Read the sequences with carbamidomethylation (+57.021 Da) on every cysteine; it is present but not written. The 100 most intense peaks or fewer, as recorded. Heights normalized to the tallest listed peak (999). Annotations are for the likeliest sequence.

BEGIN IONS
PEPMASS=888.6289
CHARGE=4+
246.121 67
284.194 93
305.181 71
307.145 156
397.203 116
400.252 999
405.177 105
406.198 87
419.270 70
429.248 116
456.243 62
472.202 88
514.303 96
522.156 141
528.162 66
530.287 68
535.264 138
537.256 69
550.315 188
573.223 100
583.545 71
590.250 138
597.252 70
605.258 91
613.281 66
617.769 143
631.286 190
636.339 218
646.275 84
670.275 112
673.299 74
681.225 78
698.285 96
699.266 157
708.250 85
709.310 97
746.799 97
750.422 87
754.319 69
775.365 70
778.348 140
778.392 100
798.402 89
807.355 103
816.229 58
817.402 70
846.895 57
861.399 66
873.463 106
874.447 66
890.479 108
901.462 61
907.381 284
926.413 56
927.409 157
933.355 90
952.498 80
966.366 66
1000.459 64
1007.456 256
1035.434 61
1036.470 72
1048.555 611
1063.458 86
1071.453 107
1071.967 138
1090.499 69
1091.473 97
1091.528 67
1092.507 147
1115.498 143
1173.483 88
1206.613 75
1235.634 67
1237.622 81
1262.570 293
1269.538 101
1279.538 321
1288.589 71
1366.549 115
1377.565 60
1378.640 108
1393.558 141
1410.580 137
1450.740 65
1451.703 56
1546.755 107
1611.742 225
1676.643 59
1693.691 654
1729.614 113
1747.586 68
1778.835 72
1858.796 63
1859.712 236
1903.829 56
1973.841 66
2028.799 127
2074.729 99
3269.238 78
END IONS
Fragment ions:
mz,ion
307.145,y2
535.264,y4
778.348,y6
907.381,y7
1973.841,y17
698.285,b6
926.413,b8
1063.458,b9
1279.538,b11
1410.580,b12
754.319,b13 2+
2028.799,b18
1071.453,b19 2+
646.275,y5-NH3
Potential peptides: {"AHCLSEVEHDTMPADLP(+15.99)AIAADFVEDQEVCK, carrying a calcium ion in place of two protons (+37.947 Da) at an undetermined site": "doubtful, 35%", "something else": "leaning, 65%"}

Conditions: Derived from Mus musculus. Sample conditions: material: sperm from caudal epididymis; time: 8 weeks old; multiplexed genotypes: Tmem232 knockout and wild type. The peptides come from proteins digested with trypsin. Instrument: timsTOF Pro. Fragment peaks have been charge-reduced to 1+ wherever their charge could be determined.